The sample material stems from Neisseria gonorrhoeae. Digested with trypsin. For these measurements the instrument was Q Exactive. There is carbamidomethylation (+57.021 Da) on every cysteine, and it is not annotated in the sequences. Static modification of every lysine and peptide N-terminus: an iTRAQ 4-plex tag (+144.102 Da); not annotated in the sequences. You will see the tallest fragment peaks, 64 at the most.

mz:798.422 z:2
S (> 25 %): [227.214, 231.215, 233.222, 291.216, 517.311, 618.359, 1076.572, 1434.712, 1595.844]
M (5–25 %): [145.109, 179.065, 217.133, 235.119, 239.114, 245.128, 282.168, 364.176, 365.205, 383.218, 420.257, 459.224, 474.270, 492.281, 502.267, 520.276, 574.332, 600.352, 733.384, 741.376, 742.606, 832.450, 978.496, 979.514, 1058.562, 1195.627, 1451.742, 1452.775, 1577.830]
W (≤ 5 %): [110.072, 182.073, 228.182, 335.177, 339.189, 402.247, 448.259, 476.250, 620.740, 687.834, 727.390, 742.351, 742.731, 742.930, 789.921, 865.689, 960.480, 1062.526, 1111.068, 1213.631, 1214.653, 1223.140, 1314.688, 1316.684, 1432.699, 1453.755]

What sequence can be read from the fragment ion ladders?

The precursor is at m/z 798.422, its charge is 2+, and its neutral mass is 1594.829 Da.

Series: y; read from: C-terminus; start: water plus a proton (19.018):
y1 291.216: +272.198 = K(+144.10)
y2 420.257: +129.041 = E
y3 517.311: +97.054 = P
y4 618.359: +101.048 = T
y5 733.384: +115.025 = D
y6 832.450: +99.066 = V
y7 979.514: +147.064 = F
y8 1076.572: +97.058 = P
y9 1213.631: +137.059 = H
y10 1314.688: +101.057 = T
Delta mass, final y ion to intact peptide (MH+): 281.15 = H with the terminal +144.10

b-ion series, N-terminus onward, starting at 1.007 (a proton):
b1 282.168: +281.161 = H with the terminal +144.10
b2 383.218: +101.050 = T
b3 520.276: +137.058 = H
b 978.496: +458.220 = residues not identified by this step

HTHPFVDTPEK, calculated mass 1594.835 Da, is the peptide that was matched.

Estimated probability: 0.99
Peak annotations:
| m/z | ion |
|---|---|
| 291.216 | y1 |
| 420.257 | y2 |
| 517.311 | y3 |
| 618.359 | y4 |
| 733.384 | y5 |
| 832.450 | y6 |
| 979.514 | y7 |
| 1076.572 | y8 |
| 1213.631 | y9 |
| 1314.688 | y10 |
| 282.168 | b1 |
| 383.218 | b2 |
| 520.276 | b3 |
| 978.496 | b7 |
| 402.247 | y2-H2O |
| 600.352 | y4-H2O |
| 1058.562 | y8-H2O |
| 1195.627 | y9-H2O |
| 365.205 | b2-H2O |
| 502.267 | b3-H2O |
| 960.480 | b7-H2O |
| 492.281 | a3 |
| 789.921 | precursor-NH3^2 |
| 1595.844 | precursor |
| 217.133 | int(PF-CO) |
| 235.119 | int(HP) |
| 239.114 | int(TH) |
| 245.128 | int(PF) |
| 459.224 | int(PFVD) |
| 110.072 | imm(H) |
| 145.109 | cleaved tag |